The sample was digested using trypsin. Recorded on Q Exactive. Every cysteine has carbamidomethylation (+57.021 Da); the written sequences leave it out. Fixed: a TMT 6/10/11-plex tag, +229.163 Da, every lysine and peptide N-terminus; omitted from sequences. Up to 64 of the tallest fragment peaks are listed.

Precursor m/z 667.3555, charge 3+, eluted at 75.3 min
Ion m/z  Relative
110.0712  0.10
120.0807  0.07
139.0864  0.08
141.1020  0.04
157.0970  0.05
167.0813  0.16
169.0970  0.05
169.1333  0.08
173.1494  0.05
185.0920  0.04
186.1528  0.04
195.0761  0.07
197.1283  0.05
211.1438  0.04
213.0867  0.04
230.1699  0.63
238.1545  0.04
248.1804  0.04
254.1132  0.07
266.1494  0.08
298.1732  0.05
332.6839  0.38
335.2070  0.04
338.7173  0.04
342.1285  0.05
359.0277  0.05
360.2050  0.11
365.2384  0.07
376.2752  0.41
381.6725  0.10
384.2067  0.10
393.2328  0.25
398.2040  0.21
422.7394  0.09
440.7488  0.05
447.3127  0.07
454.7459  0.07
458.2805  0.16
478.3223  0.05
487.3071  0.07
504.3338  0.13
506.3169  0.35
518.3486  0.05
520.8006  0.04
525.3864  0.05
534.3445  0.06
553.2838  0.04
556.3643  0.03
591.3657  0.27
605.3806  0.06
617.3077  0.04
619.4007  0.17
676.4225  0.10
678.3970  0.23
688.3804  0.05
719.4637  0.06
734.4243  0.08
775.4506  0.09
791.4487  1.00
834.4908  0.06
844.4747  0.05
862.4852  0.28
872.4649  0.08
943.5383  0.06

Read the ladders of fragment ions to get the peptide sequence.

Taking the precursor at m/z 667.3555 with its charge of 3+, we get a neutral mass of 1999.045 Da.

From the C-terminus, the y series, with water plus one proton (19.018) as its origin:
y1 376.2752: +357.2574 = K(+229.16)
y2 504.3338: +128.0586 = Q
y3 591.3657: +87.0319 = S
y4 678.3970: +87.0313 = S
y5 775.4506: +97.0536 = P
Gap between the last y ion and the whole peptide (MH+): 1224.60 = residues not identified by this step

b series read N-terminus first; origin at a proton (1.007):
b1 393.2328: +392.2255 = Y with the terminal +229.16
b2 506.3169: +113.0841 = L/I
b3 619.4007: +113.0838 = L/I
b4 676.4225: +57.0218 = G
b5 791.4487: +115.0262 = D
b6 862.4852: +71.0365 = A

b 862.4852 plus y 775.4506 differs from the neutral mass plus two protons by 363.12 = residues not identified by this step

The steps fix YLLGDA[gap 363.12]PSSQK, where a mass stands for residues that they leave open. Any L could be I.

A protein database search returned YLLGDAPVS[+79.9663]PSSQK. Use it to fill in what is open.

PVS[+79.9663] accounts for the 363.12 gap (calc. 363.120).
Its calculated mass is 1999.043 Da, and the precursor gives 1999.045.

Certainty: 99%
Annotated peaks: {"141.1020": "internal-AP-CO", "157.0970": "internal-PS-CO", "167.0813": "internal-PS-H2O", "169.0970": "internal-AP", "169.1333": "internal-PV-CO", "185.0920": "internal-PS", "197.1283": "internal-PV", "230.1699": "whole tag", "365.2384": "a(1)", "376.2752": "y(1)", "393.2328": "b(1)", "422.7394": "y(6)-H3PO4++", "478.3223": "a(2)", "487.3071": "y(2)-NH3", "504.3338": "y(2)", "506.3169": "b(2)", "520.8006": "y(8)-H3PO4++", "591.3657": "y(3)", "619.4007": "b(3)", "676.4225": "b(4)", "678.3970": "y(4)", "775.4506": "y(5)", "791.4487": "b(5)", "834.4908": "a(6)", "844.4747": "b(6)-H2O", "862.4852": "b(6)", "943.5383": "y(7)-H3PO4"}